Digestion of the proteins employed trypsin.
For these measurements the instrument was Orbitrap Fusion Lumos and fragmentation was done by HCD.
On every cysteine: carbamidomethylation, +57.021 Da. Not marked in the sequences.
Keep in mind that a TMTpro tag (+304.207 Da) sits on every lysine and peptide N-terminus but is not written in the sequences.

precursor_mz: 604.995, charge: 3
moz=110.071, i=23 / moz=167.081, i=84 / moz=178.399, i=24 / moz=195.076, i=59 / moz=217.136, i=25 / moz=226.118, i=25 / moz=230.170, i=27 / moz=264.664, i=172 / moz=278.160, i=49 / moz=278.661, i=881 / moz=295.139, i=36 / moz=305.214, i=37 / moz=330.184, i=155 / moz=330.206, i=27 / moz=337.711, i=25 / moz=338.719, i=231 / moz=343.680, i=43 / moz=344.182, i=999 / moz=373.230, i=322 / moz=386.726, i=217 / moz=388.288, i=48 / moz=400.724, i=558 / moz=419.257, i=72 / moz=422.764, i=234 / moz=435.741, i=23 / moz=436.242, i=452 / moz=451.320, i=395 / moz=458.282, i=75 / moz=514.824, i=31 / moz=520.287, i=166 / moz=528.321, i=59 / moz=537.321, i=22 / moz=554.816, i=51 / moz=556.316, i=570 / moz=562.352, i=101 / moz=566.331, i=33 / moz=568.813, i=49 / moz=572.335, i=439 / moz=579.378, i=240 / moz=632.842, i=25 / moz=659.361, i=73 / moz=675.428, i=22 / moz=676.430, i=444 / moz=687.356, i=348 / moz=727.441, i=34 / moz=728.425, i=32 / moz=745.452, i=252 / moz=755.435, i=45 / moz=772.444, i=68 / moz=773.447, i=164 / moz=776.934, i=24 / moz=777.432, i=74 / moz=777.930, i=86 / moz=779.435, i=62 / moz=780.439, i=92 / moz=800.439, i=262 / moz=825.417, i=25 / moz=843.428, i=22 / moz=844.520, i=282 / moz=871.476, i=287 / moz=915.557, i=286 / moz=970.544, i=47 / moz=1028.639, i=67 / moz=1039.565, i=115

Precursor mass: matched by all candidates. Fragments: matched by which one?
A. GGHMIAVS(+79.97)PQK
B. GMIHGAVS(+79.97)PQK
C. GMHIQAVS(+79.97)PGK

Answer: A, GGHMIAVS(+79.97)PQK. Number of matched b and y ions: 15 for A, 10 for B and 3 for C.

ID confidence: 99%
Interpreted peaks: 110.071 Imm-H | 226.118 internal PQ | 278.661 b3++ | 305.214 whole tag | 330.206 y3-NH3++ | 338.719 y3++ | 344.182 b4++ | 373.230 y4-H3PO4++ | 400.724 b5++ | 419.257 b2+ | 422.764 y5-H3PO4++ | 436.242 b6++ | 451.320 y1+ | 458.282 y6-H3PO4++ | 514.824 y7-H3PO4++ | 520.287 b8-H3PO4++ | 528.321 a3+ | 556.316 b3+ | 562.352 y2-NH3+ | 568.813 b9-H3PO4++ | 572.335 precursor-H3PO4+++ | 579.378 y2+ | 632.842 b10-H3PO4++ | 659.361 a4+ | 676.430 y3+ | 687.356 b4+ | 745.452 y4-H3PO4+ | 772.444 a5+ | 800.439 b5+ | 825.417 y4-H2O+ | 843.428 y4+ | 844.520 y5-H3PO4+ | 871.476 b6+ | 915.557 y6-H3PO4+ | 970.544 b7+ | 1028.639 y7-H3PO4+ | 1039.565 b8-H3PO4+